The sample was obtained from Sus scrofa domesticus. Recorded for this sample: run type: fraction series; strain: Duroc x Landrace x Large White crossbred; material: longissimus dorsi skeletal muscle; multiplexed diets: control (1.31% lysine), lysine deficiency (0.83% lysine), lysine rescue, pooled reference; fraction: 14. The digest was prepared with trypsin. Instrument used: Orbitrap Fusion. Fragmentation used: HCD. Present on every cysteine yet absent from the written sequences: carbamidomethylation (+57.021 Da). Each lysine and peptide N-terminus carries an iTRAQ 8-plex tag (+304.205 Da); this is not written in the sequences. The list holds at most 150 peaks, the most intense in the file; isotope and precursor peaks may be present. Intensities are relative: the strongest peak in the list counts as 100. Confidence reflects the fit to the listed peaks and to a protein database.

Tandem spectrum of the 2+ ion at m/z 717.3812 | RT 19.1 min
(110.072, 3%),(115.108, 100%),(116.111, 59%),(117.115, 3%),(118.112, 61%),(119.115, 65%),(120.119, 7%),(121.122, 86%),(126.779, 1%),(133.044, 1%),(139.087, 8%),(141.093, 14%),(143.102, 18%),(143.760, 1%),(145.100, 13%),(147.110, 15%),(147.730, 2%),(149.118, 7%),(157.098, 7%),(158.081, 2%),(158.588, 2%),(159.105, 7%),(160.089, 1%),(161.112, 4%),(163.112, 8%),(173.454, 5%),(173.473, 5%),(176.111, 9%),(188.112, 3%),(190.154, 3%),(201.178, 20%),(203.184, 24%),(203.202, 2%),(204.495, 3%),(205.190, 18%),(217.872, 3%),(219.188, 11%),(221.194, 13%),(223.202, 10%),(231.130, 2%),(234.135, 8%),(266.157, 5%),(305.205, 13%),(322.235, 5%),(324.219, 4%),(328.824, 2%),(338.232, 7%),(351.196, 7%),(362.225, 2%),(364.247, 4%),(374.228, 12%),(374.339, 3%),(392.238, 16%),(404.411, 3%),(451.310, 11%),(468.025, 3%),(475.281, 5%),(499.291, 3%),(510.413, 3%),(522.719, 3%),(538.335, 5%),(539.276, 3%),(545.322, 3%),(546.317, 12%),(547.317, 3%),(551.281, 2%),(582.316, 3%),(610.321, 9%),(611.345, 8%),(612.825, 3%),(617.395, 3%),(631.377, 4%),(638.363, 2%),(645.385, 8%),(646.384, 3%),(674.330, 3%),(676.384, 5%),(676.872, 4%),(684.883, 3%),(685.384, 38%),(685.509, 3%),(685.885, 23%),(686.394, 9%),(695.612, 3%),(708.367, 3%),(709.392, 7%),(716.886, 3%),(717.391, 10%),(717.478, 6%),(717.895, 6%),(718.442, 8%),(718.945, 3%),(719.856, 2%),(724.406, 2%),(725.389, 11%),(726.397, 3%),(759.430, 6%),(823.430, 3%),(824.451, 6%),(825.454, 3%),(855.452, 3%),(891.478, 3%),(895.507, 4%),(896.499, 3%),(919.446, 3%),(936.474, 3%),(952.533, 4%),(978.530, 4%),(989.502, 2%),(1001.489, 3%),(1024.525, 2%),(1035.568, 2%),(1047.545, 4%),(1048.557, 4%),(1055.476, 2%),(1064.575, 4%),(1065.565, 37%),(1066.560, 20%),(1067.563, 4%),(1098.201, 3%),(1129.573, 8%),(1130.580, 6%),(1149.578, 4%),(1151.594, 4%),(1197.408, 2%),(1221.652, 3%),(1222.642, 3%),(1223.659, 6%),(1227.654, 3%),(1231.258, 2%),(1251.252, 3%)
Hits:
1. SM(ox)AVNCK | 0.90
PTMs: oxidation on M2
Formula: C45[13C]14H104N16[15N]2O18S2
Precursor mass error: -10.4 ppm
Backbone bonds with an ion: 6 of 6
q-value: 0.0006
Observed mass: 1432.748 Da
Residues whose order the peaks leave open: none
Annotated peaks:
- 451.310: y1
- 611.345: y2
- 725.389: y3
- 824.451: y4
- 895.507: y5
- 392.238: b1
- 539.276: b2
- 610.321: b3
- 709.392: b4
- 823.430: b5
- 708.367: y3-NH3
- 978.530: y6-CH4SO
- 475.281: b2-CH4SO
- 546.317: b3-CH4SO
- 645.385: b4-CH4SO
- 759.430: b5-CH4SO
- 364.247: a1
- 582.316: a3
- 685.384: precursor-CH4SO++
- 133.044: immonium C(cam)
- 115.108: reporter
- 116.111: reporter
- 117.115: reporter
- 118.112: reporter
- 119.115: reporter
- 120.119: reporter
- 121.122: reporter
- 547.317: b3-CH4SO iso1
- 646.384: b4-CH4SO iso1
- 685.885: precursor-CH4SO++ iso1
- 726.397: y3 iso1
- 825.454: y4 iso1